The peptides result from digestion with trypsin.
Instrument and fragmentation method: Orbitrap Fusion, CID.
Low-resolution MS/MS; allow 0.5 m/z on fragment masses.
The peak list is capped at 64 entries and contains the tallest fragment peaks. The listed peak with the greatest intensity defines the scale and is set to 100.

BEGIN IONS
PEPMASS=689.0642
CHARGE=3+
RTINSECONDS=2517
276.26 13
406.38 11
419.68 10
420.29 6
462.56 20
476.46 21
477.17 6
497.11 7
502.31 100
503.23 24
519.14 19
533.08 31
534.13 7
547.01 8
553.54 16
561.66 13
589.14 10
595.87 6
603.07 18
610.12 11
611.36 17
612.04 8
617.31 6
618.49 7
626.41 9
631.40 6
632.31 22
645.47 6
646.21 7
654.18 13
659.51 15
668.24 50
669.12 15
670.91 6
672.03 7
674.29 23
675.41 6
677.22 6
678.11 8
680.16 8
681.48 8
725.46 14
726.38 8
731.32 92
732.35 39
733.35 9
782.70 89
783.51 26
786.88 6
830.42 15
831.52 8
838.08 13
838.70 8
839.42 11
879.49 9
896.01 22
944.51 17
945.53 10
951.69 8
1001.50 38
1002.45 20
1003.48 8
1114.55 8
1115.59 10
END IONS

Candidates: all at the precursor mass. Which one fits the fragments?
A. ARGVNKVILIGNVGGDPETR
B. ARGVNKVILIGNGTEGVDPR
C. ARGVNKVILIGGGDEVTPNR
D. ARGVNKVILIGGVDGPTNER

(A)
The counts of b and y ions that match are 21 for A, 16 for B, 16 for C and 14 for D.

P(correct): 99%
Ions assigned: 276.26 is y(2)+ | 502.31 is y(4)+ | 617.31 is y(5)+ | 674.29 is y(6)+ | 731.32 is y(7)+ | 830.42 is y(8)+ | 944.51 is y(9)+ | 1001.50 is y(10)+ | 1114.55 is y(11)+ | 670.91 is y(13)++ | 626.41 is b(6)+ | 725.46 is b(7)+ | 838.70 is b(8)+ | 951.69 is b(9)+ | 476.46 is b(9)++ | 533.08 is b(10)++ | 618.49 is b(12)++ | 668.24 is b(13)++ | 782.70 is b(16)++ | 561.66 is b(11)++ or y(16)+++ | 503.23 is y(4)+ iso1 | 675.41 is y(6)+ iso1 | 726.38 is b(7)+ iso1 | 732.35 is y(7)+ iso1 | 831.52 is y(8)+ iso1 | 945.53 is y(9)+ iso1 | 1002.45 is y(10)+ iso1